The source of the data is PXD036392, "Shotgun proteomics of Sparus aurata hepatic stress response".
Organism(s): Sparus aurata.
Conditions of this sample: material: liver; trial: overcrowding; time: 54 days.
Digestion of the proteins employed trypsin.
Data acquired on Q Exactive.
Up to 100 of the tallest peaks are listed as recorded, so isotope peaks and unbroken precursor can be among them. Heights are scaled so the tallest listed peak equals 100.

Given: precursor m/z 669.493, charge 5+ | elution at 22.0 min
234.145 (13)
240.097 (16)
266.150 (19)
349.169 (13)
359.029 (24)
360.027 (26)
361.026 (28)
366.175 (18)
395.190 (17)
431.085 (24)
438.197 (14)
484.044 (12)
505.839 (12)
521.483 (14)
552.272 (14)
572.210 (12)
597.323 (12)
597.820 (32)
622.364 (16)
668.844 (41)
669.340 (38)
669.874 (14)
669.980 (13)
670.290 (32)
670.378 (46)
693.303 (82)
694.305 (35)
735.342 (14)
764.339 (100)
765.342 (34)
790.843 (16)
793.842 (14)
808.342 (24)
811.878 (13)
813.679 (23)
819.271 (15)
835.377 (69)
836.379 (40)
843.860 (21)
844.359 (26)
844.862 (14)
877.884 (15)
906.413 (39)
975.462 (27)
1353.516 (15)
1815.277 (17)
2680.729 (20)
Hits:
- TPSSSSTTYHEHYHAPPAEQDNAAASQEDSK, 0.90
PTMs: none
Monoisotopic mass: 3342.4297 Da
Share of listed intensity explained: 46%
Cleavages seen: 8 of 30
Source protein: Ubiquinone biosynthesis protein (COQ9, A0A2D1CM49)
Position in protein: 54-84
Organism: Sparus aurata
Precursor neutral mass: 3342.429 Da
Order not fixed by the main ion series: T1-H14, P16-N22, S26-E28, S30-K31
Assigned peaks: 234.145 -> y_2 | 266.150 -> int. APP | 349.169 -> y_3 | 395.190 -> int. PPAE | 693.303 -> y_6 | 694.305 -> y_6 iso1 | 764.339 -> y_7 | 765.342 -> y_7 iso1 | 808.342 -> b_14++ | 835.377 -> y_8 | 836.379 -> y_8 iso1 | 843.860 -> b_15++ | 844.359 -> b_15++ iso1 | 844.862 -> b_15++ iso2 | 906.413 -> y_9